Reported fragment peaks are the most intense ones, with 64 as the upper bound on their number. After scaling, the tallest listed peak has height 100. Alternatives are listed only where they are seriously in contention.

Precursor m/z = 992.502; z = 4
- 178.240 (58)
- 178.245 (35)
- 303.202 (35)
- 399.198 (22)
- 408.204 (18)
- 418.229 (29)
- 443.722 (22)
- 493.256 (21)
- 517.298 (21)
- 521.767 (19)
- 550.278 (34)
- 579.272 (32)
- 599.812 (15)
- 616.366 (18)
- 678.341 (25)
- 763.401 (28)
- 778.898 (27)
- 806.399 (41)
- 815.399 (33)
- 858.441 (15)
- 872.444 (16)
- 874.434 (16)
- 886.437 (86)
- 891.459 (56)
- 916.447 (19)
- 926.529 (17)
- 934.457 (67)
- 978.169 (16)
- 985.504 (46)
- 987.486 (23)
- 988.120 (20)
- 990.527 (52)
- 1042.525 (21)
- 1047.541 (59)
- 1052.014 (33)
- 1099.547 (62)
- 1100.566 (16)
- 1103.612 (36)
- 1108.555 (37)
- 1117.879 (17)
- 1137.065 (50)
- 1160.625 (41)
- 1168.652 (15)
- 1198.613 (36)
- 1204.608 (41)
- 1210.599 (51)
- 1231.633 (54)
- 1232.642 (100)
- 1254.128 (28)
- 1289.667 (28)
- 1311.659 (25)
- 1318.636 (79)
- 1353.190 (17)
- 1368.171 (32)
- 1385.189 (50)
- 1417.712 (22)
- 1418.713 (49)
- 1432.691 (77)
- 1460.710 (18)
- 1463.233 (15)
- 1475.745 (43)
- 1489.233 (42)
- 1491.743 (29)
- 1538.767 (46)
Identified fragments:
886.437 b10
1318.636 b27(2+)
1432.691 b29(2+)
1099.547 b13
891.459 y8
990.527 y9
1210.599 b25(2+)
1137.065 b24(2+)
1385.189 y25(2+)
1538.767 b31(2+)
985.504 b11
1489.233 b30(2+)
1204.608 y22(2+)
1108.555 b23(2+)
1198.613 b14
1103.612 y10
303.202 y3
550.278 b13(2+)
815.399 b9
1052.014 b22(2+)
1368.171 b28(2+)
418.229 y4
1491.743 y28(2+)
763.401 y7
1311.659 y24(2+)
443.722 b10(2+)
399.198 b9-18(2+)
1042.525 b12
493.256 b11(2+)
517.298 y5
521.767 b12(2+)
916.447 b20(2+)
1460.710 b16
408.204 b9(2+)
616.366 y6
1117.879 b33(3+)
1353.190 y25-64(2+)
926.529 y9-64
874.434 y8-17
1463.233 y27(2+)
858.441 a10
1168.652 y11-64
599.812 b14(2+)
Interpretation: RGTGGVDTAAVGGVFDVSNADRLGFSEVELVQM[Oxidation]VVDGVK
Assignment confidence: high
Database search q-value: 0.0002 | Protein match: Creatine kinase B-type (CKB, P12277) | Position in protein: 320-358 | Protein's organism: Homo sapiens | Precursor neutral mass: 3965.979 Da

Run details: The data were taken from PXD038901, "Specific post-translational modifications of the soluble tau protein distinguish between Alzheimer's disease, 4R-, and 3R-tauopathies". The sample under study is from Homo sapiens. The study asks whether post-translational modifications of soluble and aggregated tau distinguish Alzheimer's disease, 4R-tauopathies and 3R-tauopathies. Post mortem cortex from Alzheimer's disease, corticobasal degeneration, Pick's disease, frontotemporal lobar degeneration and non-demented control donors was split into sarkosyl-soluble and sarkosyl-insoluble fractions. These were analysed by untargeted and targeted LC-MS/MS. Recorded for this sample: material: post mortem brain cortex. Proteins were subjected to digestion with trypsin. Instrument and fragmentation method: Orbitrap Fusion Lumos, HCD.